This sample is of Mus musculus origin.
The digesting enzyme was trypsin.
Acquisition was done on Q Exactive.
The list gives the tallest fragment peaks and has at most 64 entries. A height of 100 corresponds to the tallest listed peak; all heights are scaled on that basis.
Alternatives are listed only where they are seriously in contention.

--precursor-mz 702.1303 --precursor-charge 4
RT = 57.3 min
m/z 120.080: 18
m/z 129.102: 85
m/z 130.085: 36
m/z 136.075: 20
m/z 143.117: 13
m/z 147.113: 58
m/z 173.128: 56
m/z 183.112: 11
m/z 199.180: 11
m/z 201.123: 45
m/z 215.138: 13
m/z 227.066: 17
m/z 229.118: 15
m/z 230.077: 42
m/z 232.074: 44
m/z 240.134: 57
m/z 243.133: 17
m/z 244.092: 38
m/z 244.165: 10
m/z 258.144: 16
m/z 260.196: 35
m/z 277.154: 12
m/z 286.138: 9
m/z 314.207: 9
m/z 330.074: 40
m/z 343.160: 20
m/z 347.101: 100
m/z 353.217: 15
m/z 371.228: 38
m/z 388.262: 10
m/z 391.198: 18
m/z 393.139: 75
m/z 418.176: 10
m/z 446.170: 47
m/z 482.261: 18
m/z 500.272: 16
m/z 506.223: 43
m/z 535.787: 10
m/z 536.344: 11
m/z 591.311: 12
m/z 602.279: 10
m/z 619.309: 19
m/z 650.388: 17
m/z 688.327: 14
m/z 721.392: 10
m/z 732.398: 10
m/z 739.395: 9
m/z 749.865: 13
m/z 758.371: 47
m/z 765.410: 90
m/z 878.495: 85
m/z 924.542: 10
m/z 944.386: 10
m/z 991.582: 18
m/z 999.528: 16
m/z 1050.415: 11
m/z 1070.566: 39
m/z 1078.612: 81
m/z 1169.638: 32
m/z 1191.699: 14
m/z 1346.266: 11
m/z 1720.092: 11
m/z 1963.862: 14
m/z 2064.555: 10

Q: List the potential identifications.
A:
1) EKIEKELEAVCQDVLSLLDNYLIK, probability 99%

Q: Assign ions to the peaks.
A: y1-H2O (129.102) | y1-NH3 (130.085) | Imm-Y (136.075) | y1 (147.113) | int LS-CO (173.128) | int LS-H2O (183.112) | int LS (201.123) | int IE-CO (215.138) | int LD (229.118) | int DN (230.077) | int CQ (232.074) | b2-H2O (240.134) | int IE (243.133) | int QD (244.092) | b2 (258.144) | y2 (260.196) | int YL (277.154) | int LSL (314.207) | int QDV (343.160) | int CQD (347.101) | b3-H2O (353.217) | b3 (371.228) | int NYL (391.198) | int DNY (393.139) | int VCQD (446.170) | b4-H2O (482.261) | b4 (500.272) | int LDNY (506.223) | b9²⁺ (535.787) | y4 (536.344) | y5 (650.388) | b6-H2O (739.395) | b13-NH3²⁺ (749.865) | b13²⁺ (758.371) | y6 (765.410) | y7 (878.495) | y8 (991.582) | b8 (999.528) | b9 (1070.566) | y9 (1078.612) | b10 (1169.638) | y10 (1191.699)

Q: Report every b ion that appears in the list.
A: b2, b3, b4, b8, b9, b10 and b13.

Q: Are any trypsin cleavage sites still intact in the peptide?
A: 2, located after K2 and K5.